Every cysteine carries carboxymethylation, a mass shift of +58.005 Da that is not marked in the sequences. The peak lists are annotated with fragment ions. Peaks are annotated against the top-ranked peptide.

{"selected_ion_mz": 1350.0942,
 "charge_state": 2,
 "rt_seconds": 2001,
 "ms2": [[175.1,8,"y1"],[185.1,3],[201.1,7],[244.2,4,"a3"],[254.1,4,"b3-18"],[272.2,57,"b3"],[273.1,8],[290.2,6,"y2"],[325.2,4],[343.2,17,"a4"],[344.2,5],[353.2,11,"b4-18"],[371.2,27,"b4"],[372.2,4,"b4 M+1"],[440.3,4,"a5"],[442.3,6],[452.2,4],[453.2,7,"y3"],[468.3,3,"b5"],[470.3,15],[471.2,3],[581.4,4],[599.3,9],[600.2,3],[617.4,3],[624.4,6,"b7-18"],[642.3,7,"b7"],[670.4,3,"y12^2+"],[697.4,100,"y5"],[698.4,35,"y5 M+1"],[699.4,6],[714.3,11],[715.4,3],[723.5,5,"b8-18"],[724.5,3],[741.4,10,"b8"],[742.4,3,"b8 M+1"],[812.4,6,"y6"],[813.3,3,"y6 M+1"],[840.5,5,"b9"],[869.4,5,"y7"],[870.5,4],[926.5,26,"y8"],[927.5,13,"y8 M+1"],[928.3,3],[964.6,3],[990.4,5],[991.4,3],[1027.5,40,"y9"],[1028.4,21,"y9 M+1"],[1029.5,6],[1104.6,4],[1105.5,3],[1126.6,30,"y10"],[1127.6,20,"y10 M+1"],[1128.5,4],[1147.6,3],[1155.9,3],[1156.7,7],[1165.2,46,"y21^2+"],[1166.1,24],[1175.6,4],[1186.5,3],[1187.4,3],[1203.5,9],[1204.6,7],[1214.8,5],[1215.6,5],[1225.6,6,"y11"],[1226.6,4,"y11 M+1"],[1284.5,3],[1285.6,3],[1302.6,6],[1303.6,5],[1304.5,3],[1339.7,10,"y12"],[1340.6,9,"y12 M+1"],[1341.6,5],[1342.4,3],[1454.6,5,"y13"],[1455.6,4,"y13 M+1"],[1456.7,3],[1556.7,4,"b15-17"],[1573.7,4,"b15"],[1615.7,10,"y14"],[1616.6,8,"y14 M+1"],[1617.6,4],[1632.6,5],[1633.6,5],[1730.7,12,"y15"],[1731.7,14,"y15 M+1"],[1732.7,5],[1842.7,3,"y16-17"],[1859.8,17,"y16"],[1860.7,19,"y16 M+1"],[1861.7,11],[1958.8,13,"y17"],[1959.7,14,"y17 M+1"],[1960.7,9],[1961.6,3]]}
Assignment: AAEVPSSVVEDCDNVVTGGDPFYDR (firm)
Modifications: only the fixed ones
Formula: C114H171N29O45S
Monoisotopic mass: 2698.1705 Da
Error: +1.3 ppm
Intensity explained: 71%
Bonds covered: 20 of 24
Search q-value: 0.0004
Source protein: Kinesin-like protein KIF1A (Kif1a, P33173)
Residues: 819-843
Order not shown by the fragments: A1-E3, P21-F22

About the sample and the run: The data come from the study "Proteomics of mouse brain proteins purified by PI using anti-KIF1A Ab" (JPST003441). organism=Mus musculus. The study aims to identify proteins that interact with the motor protein KIF1A in mouse brain. Brain proteins were immunoprecipitated with an anti-KIF1A antibody on Protein G and the eluate analysed by LC-MS/MS; only one run is deposited and there is no control pull-down. The digest was prepared with trypsin. The peptide ions were fragmented by HCD; the mass spectrometer was Orbitrap Fusion Lumos. Expect fragment mass errors of up to 0.5 m/z.